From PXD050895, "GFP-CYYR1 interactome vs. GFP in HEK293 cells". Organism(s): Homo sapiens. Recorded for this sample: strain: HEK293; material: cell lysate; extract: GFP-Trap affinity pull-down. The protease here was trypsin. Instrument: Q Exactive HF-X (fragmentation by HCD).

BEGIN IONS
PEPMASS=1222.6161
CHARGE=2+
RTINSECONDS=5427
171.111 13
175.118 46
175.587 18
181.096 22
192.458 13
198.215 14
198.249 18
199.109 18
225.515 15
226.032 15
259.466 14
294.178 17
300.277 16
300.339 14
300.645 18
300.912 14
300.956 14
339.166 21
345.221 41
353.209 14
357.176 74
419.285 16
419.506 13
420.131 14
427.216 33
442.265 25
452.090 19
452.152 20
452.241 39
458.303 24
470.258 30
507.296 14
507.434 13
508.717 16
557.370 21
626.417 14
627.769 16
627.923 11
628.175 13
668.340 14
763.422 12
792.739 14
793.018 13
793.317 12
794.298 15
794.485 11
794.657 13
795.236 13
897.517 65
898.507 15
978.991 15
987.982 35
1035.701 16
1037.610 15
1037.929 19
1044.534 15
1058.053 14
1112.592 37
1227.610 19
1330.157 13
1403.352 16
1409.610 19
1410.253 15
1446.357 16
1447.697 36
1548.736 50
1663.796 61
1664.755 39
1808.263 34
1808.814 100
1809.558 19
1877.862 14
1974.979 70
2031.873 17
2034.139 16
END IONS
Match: AGLDLPTIDTGYDSQPQDVLGIR
Assignment confidence: very high, 99%
Other contenders: none found
PTMs: none; Monoisotopic mass: 2443.2231 Da; Mass error: -2.2 ppm; Share of listed intensity explained: 45%; Backbone bonds with an ion: 12 of 22; Protein match: E3 ubiquitin ligase TRAF3IP2 (TRAF3IP2, O43734); Neutral mass: 2443.218 Da
Fragment matches:
175.118  y1
339.166  b4-18
345.221  y3
357.176  b4
427.216  internal-DLPT
442.265  a5
452.241  b5-18
458.303  y4
470.258  b5
557.370  y5
763.422  b8-18
897.517  y8
978.991  y18-18^2
987.982  y18^2
1044.534  y19^2
1112.592  y10
1227.610  y11
1447.697  y13
1548.736  y14
1663.796  y15
1974.979  y18